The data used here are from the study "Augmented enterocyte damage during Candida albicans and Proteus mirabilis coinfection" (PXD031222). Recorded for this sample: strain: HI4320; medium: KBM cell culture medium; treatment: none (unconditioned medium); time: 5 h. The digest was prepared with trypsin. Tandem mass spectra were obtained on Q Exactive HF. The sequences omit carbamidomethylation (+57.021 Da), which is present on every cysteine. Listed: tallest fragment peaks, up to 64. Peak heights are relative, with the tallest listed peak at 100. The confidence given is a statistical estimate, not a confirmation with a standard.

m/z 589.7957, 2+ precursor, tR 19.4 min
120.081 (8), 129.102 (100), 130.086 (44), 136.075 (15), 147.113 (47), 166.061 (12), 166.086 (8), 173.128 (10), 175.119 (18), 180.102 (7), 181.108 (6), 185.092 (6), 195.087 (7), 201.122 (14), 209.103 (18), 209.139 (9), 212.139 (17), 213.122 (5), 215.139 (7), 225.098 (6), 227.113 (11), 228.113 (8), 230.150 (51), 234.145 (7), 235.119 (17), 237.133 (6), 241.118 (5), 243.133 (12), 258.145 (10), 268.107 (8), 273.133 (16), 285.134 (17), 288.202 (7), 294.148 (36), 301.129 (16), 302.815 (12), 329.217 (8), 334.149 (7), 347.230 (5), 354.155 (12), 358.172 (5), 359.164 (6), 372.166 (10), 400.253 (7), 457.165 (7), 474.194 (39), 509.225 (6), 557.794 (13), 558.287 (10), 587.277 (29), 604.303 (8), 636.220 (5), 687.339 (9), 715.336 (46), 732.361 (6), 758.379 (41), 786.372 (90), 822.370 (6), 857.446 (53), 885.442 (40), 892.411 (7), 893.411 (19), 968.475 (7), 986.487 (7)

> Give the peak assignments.
y1 +K = 147.113, y2 +M[+15.9949] = 294.148, b3 +SRD = 359.164, b4 +D = 474.194, b5 +L = 587.277, b6 +Q = 715.336, b6^2 = 358.172, b7 +A = 786.372, b8 +V = 885.442, y1-18 = 129.102, y1-17 = 130.086, y2-64 = 230.150, y3-64 = 329.217, y4-64 = 400.253, b2-17 = 227.113, b4-17 = 457.165, b5-18^2 = 285.134, b9-64 = 968.475, a6 = 687.339, a7 = 758.379, a8 = 857.446, parent-64^2 = 557.794

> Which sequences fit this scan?
1) SRDDLQAVM[+15.9949]K, 99%

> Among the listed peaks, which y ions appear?
y1 and y2.

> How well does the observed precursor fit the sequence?
The expected m/z is 589.7953, making the error +0.6 ppm.